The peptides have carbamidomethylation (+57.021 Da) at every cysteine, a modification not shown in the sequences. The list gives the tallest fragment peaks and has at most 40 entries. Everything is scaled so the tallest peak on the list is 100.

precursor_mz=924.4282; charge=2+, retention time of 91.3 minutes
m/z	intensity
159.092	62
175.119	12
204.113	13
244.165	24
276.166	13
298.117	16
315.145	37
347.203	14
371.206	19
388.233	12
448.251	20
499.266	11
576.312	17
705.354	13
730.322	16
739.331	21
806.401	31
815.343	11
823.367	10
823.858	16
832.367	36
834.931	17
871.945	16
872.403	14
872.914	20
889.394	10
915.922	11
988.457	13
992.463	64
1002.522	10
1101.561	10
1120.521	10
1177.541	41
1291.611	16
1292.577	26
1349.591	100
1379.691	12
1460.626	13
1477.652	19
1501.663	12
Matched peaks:
* 175.119 = y1+ +R
* 276.166 = y2+ +T
* 347.203 = y3+ +A
* 448.251 = y4+ +T
* 576.312 = y5+ +Q
* 705.354 = y6+ +E
* 806.401 = y7+ +T
* 992.463 = y9+ +GE
* 1120.521 = y10+ +Q
* 1177.541 = y11+ +G
* 1292.577 = y12+ +D
* 1349.591 = y13+ +G
* 1477.652 = y14+ +Q
* 739.331 = y14++
* 832.367 = y15++ +W
* 371.206 = b3+ +LAW
* 499.266 = b4+ +Q
* 1501.663 = b14+
* 1460.626 = y14-NH3+
* 730.322 = y14-H2O++
* 823.367 = y15-H2O++
* 823.858 = y15-NH3++
* 915.922 = prec-NH3++
* 315.145 = internal WQ
* 159.092 = immonium W
Likeliest peptide: LAWQGDGQGETEQTATR (confident)
Mods: none
Molecular formula: C76H118N24O30
Calculated monoisotopic mass: 1846.8446 Da
Matched intensity: 75%
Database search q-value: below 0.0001

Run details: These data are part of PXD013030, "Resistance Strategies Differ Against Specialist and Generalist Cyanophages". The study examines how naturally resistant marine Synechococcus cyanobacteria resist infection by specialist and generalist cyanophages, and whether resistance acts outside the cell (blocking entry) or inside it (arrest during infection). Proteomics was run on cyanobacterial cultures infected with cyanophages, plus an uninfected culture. Experimental condition: organism: Synechococcus; treatment: cyanophage infection. Enzyme: trypsin. Fragmentation by HCD; spectra measured on Q Exactive.